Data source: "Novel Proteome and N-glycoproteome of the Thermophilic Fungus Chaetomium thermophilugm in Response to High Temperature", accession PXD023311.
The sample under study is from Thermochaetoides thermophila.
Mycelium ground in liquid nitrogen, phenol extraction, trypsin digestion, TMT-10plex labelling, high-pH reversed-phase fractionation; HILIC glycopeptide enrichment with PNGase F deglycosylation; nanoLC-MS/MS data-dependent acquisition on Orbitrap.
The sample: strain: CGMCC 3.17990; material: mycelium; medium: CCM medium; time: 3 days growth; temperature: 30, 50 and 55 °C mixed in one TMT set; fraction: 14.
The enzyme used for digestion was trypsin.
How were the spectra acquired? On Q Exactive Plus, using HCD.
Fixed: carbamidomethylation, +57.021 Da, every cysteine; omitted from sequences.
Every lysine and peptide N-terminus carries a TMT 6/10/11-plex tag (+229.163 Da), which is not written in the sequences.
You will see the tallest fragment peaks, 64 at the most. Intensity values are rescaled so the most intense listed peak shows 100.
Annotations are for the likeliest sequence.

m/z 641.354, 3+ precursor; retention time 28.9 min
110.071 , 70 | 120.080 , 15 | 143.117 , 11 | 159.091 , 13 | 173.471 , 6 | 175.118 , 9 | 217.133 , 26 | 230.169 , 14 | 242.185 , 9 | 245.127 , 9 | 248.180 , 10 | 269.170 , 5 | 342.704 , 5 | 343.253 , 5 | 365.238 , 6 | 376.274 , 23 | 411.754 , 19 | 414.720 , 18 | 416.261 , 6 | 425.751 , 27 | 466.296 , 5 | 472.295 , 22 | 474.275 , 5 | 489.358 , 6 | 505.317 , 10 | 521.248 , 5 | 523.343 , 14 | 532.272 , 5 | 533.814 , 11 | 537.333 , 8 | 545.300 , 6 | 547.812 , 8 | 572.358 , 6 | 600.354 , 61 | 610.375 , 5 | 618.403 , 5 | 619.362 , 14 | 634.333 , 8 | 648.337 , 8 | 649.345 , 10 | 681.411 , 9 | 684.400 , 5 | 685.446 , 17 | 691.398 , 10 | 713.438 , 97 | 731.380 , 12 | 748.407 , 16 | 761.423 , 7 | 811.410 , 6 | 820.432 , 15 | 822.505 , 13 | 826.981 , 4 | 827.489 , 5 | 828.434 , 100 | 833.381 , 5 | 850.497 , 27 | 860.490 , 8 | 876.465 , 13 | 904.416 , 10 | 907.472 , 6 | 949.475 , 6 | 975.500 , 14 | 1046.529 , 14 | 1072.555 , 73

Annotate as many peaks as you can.
175.12  y1 +R
416.26  y3 +QL
545.30  y4 +E
731.38  y5 +W
828.43  y6 +P
414.72  y6^2+
975.50  y7 +F
1072.56  y8 +P
343.25  b1 +I
472.30  b2 +E
600.35  b3 +Q
713.44  b4 +L
850.50  b5 +H
425.75  b5^2+
474.28  b6^2+ +P
547.81  b7^2+ +F
811.41  y6-17
572.36  a3
685.45  a4
822.51  a5
217.13  internal PF-28
245.13  internal PF
110.07  imm H
120.08  imm F
159.09  imm W
230.17  whole tag

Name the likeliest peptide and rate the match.
1) IEQLHPFPWEQLR (confident)
Likely interfering peptide: EIFEQPESVINTMR/3 at m/z 641.33, with y4 521.25, b3 619.36, y5 634.33, b4 748.41, y7 820.43, b5 876.47, y8 949.48, y9 1046.53